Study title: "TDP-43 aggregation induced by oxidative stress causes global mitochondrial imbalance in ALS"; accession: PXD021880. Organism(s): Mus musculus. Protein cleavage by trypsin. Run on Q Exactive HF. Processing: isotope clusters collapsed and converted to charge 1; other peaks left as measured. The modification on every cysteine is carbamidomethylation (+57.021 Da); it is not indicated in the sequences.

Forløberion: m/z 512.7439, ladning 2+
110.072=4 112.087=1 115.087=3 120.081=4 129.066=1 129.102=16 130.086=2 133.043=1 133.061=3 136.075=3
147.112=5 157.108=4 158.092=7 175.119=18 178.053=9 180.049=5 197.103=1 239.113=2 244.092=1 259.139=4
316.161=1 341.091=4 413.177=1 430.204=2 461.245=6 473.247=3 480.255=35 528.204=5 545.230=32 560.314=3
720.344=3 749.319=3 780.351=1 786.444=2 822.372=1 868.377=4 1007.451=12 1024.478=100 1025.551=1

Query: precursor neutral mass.
With 1.00728 as the proton mass, (m/z − 1.00728) × 2 = 1023.473 Da.

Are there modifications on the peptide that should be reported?
No, none.

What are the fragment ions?
175.119 y1 | 480.255 y4 | 868.377 y8 | 430.204 b4 | 545.230 b5 | 749.319 b7 | 157.108 y1-H2O | 158.092 y1-NH3 | 259.139 y2-NH3 | 316.161 y3-NH3 | 197.103 b2-NH3 | 413.177 b4-NH3 | 528.204 b5-NH3 | 1024.478 p | 112.087 imm(R-NH3) | 120.081 imm(F)

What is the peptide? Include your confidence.
* RGSEDFGTR | confident, 99%

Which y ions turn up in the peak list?
y1, y4 and y8.

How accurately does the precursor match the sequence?
The calculated m/z equals 512.7440; accordingly, the error equals -0.1 ppm.